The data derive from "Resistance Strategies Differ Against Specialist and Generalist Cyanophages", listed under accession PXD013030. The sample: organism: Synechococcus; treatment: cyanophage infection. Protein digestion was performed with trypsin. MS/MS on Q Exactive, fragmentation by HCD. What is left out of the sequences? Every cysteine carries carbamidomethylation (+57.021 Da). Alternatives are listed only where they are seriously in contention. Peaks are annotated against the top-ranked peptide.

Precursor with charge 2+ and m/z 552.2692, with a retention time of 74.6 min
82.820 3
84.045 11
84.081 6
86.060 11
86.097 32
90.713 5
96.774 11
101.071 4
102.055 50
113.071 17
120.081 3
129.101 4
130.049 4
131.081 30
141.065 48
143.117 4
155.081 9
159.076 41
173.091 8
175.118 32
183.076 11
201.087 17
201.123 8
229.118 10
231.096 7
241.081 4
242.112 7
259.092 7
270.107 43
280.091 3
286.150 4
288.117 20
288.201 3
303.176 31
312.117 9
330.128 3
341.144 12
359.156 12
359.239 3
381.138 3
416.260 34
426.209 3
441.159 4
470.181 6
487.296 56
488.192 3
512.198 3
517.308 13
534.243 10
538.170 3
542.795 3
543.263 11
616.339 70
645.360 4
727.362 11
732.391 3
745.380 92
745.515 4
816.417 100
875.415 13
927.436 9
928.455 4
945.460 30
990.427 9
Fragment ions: 175.118 = y1 +R, 303.176 = y2 +Q, 416.260 = y3 +I, 487.296 = y4 +A, 616.339 = y5 +E, 745.380 = y6 +E, 816.417 = y7 +A, 945.460 = y8 +E, 159.076 = b2 +GT, 288.117 = b3 +E, 359.156 = b4 +A, 488.192 = b5 +E, 286.150 = y2-NH3, 141.065 = b2-H2O, 270.107 = b3-H2O, 341.144 = b4-H2O, 470.181 = b5-H2O, 131.081 = a2, 543.263 = precursor-H2O 2+, 173.091 = internal-EA-CO, 183.076 = internal-EA-H2O, 201.087 = internal-EA, 231.096 = internal-TE, 241.081 = internal-EE-H2O, 259.092 = internal-EE, 312.117 = internal-EAE-H2O, 330.128 = internal-EAE, 84.045 = imm E-H2O, 86.097 = imm L/I, 101.071 = imm Q, 102.055 = imm E
Top candidate: GTEAEEAIQR
Estimated confidence: 99%
Modified residues: none
Elemental formula: C44H74N14O19
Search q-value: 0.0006
Neutral mass: 1102.524 Da